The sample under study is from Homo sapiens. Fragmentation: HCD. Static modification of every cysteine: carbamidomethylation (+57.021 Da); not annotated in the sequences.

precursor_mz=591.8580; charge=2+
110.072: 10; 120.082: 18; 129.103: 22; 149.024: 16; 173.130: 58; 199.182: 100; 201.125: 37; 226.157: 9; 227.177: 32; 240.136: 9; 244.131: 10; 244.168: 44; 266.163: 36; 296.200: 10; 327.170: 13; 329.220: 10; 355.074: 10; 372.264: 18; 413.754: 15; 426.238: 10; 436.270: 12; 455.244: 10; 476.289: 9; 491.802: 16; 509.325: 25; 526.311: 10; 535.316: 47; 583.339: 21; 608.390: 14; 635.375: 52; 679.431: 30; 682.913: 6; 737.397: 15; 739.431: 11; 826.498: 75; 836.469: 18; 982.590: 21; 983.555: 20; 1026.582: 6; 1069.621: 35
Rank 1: LSGVFAVHKPK (prob. 0.99)
Modifications: none | Molecular formula: C56H91N15O13 | Share of listed intensity explained: 64% | Protein: Pseudouridylate synthase TRUB1 (TRUB1, Q8WWH5) | Residues whose order the peaks leave open: G3-V4, P10-K11
Marked peaks: 110.072 -> imm H; 120.082 -> imm F; 129.103 -> y1-H2O+; 173.130 -> a2+; 201.125 -> b2+; 226.157 -> y2-H2O+; 240.136 -> b3-H2O+; 244.131 -> internal-SGV; 244.168 -> y2+; 266.163 -> internal-HK; 372.264 -> y3+; 413.754 -> y7++; 436.270 -> internal-AVHK; 455.244 -> internal-FAVH; 491.802 -> y9++; 509.325 -> y4+; 526.311 -> y10-H2O++; 535.316 -> y10++; 583.339 -> p-NH3++; 608.390 -> y5+; 679.431 -> y6+; 826.498 -> y7+; 982.590 -> y9+; 1069.621 -> y10+